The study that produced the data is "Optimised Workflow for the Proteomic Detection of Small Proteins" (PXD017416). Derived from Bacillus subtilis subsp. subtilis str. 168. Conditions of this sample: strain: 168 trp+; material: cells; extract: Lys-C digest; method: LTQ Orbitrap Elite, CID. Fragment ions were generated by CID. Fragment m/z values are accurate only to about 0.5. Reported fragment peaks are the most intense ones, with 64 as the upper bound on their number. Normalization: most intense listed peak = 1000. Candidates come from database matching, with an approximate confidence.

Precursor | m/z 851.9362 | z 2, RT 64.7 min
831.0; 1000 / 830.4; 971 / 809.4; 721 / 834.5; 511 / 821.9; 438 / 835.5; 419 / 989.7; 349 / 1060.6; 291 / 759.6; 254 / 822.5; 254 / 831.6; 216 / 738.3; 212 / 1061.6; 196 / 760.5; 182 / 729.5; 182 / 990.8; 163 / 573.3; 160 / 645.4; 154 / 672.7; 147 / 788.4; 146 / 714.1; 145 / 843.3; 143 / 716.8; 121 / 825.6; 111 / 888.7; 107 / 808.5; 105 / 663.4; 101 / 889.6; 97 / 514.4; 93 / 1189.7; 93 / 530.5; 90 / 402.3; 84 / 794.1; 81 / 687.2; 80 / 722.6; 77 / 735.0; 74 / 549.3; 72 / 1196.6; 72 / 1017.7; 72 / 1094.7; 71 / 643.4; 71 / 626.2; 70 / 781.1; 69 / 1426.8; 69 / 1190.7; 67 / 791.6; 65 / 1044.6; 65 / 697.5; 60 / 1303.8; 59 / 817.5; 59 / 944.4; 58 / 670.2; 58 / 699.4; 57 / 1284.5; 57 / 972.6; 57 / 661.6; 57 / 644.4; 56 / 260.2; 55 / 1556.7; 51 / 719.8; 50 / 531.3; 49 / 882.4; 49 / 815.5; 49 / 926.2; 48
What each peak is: {"260.2": "y2", "402.3": "y4", "573.3": "y5", "672.7": "y6", "759.6": "y7", "888.7": "y8", "989.7": "y9", "1060.6": "y10", "1189.7": "y11", "1303.8": "y12", "738.3": "y14^2", "514.4": "b5", "643.4": "b6", "815.5": "b8", "944.4": "b9", "722.6": "b14^2", "1556.7": "b15", "972.6": "y9-17", "626.2": "b6-17", "697.5": "b7-17", "1284.5": "b12-17", "1426.8": "b14-17", "843.3": "prec-18^2", "990.8": "y9 isotope", "1061.6": "y10 isotope", "1190.7": "y11 isotope"}
Top hit: VENGNEATESVK(carb)AAIK (90%)
Chemical formula: C70H119N21O28 | Monoisotopic mass: 1701.8533 Da | Precursor error: +2.6 ppm | Matched intensity: 30% | Backbone bonds with an ion: 12 of 15 | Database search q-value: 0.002 | Order not shown by the fragments: V1-E2, N3-G4